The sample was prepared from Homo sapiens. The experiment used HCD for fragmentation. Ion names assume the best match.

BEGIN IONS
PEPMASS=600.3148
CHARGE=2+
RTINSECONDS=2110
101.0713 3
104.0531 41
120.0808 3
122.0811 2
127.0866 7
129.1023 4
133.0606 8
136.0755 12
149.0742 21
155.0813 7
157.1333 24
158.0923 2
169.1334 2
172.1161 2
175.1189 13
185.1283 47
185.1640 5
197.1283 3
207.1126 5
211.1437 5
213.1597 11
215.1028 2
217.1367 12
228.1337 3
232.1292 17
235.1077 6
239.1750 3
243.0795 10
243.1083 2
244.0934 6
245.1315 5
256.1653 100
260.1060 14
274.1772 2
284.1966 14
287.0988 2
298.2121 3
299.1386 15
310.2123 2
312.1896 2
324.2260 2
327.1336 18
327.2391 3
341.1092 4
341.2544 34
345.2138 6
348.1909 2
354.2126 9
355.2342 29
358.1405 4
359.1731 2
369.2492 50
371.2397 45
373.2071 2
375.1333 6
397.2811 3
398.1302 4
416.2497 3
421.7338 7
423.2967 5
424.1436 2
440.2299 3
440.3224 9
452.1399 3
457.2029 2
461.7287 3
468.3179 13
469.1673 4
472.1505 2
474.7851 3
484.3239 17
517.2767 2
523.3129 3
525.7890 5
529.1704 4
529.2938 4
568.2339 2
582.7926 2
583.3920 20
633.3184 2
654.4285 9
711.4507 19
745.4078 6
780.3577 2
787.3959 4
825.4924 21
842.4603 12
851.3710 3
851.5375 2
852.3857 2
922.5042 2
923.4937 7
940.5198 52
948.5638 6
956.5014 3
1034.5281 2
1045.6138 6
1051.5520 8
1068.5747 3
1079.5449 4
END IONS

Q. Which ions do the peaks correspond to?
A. y1 +R = 175.1189; y3 +PV = 371.2397; y4 +I = 484.3239; y5 +V = 583.3920; y6 +A = 654.4285; y7 +G = 711.4507; y8 +N = 825.4924; y9 +D = 940.5198; y10 +Q = 1068.5747; b2 +MQ = 260.1060; b3 +D = 375.1333; y1-NH3 = 158.0923; y3-NH3 = 354.2126; y9-H2O = 922.5042; y9-NH3 = 923.4937; y10-NH3 = 1051.5520; y10-H2O++ = 525.7890; b2-NH3 = 243.0795; b4-NH3 = 472.1505; b5-NH3 = 529.1704; GAV internal = 228.1337; NGA internal = 243.1083; AVI internal = 284.1966; DNG internal = 287.0988; VIP internal = 310.2123; imm(Q) = 101.0713; imm(M) = 104.0531

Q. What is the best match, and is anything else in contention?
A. MQDNGAVIPVR (prob. 99%)

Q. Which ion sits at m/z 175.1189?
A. The peak at m/z 175.1189 belongs to y1, i.e. the last residue (R), charge 1+.

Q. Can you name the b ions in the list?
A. b2 and b3.

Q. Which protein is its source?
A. S-adenosylmethionine synthase isoform type-1 (MAT1A, Q00266), residues 189 to 199.

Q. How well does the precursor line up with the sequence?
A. The calculated m/z comes out at 600.3137, for an error of +1.8 ppm.